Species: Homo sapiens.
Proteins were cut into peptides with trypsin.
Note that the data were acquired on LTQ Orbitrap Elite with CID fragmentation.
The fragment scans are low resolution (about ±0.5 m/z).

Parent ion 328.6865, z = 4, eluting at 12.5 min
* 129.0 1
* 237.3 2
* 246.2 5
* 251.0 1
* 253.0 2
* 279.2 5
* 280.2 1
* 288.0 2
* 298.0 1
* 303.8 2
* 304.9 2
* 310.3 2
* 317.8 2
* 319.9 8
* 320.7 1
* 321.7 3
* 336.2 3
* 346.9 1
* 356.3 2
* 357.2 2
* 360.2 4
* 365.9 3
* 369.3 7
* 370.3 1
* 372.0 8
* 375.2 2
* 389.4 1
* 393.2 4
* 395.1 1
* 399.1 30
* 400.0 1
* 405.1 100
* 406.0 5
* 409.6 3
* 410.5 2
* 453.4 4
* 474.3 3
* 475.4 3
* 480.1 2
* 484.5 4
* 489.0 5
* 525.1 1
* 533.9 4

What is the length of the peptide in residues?
12 residues long.

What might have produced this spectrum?
VVHASDKTVEVK
Reliability: very strong, 99%

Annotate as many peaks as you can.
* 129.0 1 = unknown
* 237.3 2 = unknown
* 246.2 5 = y2
* 251.0 1 = unknown
* 253.0 2 = unknown
* 279.2 5 = unknown
* 280.2 1 = unknown
* 288.0 2 = unknown
* 298.0 1 = unknown
* 303.8 2 = unknown
* 304.9 2 = unknown
* 310.3 2 = unknown
* 317.8 2 = unknown
* 319.9 8 = unknown
* 320.7 1 = unknown
* 321.7 3 = unknown
* 336.2 3 = b3
* 346.9 1 = unknown
* 356.3 2 = unknown
* 357.2 2 = y3-H2O
* 360.2 4 = unknown
* 365.9 3 = unknown
* 369.3 7 = b7(2+)
* 370.3 1 = unknown
* 372.0 8 = y10(3+)
* 375.2 2 = unknown
* 389.4 1 = unknown
* 393.2 4 = unknown
* 395.1 1 = unknown
* 399.1 30 = y11-H2O(3+)
* 400.0 1 = unknown
* 405.1 100 = y11(3+)
* 406.0 5 = unknown
* 409.6 3 = unknown
* 410.5 2 = unknown
* 453.4 4 = y8(2+)
* 474.3 3 = y4
* 475.4 3 = unknown
* 480.1 2 = unknown
* 484.5 4 = unknown
* 489.0 5 = y9(2+)
* 525.1 1 = unknown
* 533.9 4 = b10(2+)

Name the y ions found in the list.
y2, y4, y8, y9, y10 and y11.

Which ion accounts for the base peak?
The peak at m/z 405.1 belongs to y11(3+), i.e. the last 11 residues (VHASDKTVEVK), charge 3+.